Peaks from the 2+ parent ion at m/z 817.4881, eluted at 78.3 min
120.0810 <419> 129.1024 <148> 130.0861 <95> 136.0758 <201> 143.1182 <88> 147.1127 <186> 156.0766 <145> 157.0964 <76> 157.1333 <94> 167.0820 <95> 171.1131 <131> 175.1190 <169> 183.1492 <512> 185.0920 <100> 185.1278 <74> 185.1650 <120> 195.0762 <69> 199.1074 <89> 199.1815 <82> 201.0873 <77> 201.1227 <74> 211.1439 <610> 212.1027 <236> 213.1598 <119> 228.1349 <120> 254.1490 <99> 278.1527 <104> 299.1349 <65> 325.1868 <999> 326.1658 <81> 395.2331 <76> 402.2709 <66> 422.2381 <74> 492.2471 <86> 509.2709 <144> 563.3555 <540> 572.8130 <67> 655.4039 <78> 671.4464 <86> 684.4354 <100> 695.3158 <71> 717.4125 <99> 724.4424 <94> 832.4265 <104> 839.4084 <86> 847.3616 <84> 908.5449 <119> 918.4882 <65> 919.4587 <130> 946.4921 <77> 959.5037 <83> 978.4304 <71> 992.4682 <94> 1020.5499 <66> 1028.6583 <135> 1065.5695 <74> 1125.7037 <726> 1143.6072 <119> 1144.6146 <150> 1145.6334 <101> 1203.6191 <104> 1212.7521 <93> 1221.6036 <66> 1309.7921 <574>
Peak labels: 147.1127 y1+, 402.2709 y4+, 671.4464 y7+, 1028.6583 y10+, 1125.7037 y11+, 563.3555 y11++, 1309.7921 y13+, 655.4039 y13++, 211.1439 b2+, 325.1868 b3+, 422.2381 b4+, 509.2709 b5+, 1020.5499 b10+, 129.1024 y1-H2O+, 130.0861 y1-NH3+, 201.1227 y2-NH3+, 492.2471 b5-NH3+, 832.4265 b8-H2O+, 183.1492 a2+, 143.1182 LG-CO internal, 157.0964 PS-CO internal, 157.1333 LA-CO internal, 167.0820 PS-H2O internal, 171.1131 LG internal, 185.0920 PS internal, 185.1278 LA internal, 185.1650 LV-CO internal, 212.1027 NP internal, 213.1598 LV internal, 228.1349 LN internal, 299.1349 NPS internal, 120.0810 F immonium
ID: PLNPSPPFLGLVLAAK
Probability: 99%
Modified residues: none
Chemical formula: C79H128N18O19
Calculated monoisotopic mass: 1632.9603 Da
Precursor mass error: +0.8 ppm
Intensity explained: 69%
Cleavages seen: 9 of 15
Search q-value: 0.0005
Measured neutral mass: 1632.962 Da

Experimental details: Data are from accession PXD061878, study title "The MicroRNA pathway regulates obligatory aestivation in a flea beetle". organism=Psylliodes chrysocephalus. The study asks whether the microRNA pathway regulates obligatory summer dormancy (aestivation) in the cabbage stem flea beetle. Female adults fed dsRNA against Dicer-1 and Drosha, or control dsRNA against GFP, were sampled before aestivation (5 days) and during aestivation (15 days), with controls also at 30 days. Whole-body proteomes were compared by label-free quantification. The sample: material: whole body, adult females (pool of 4). The proteins underwent trypsin digestion. Tandem mass spectra were obtained on Q Exactive by means of HCD fragmentation.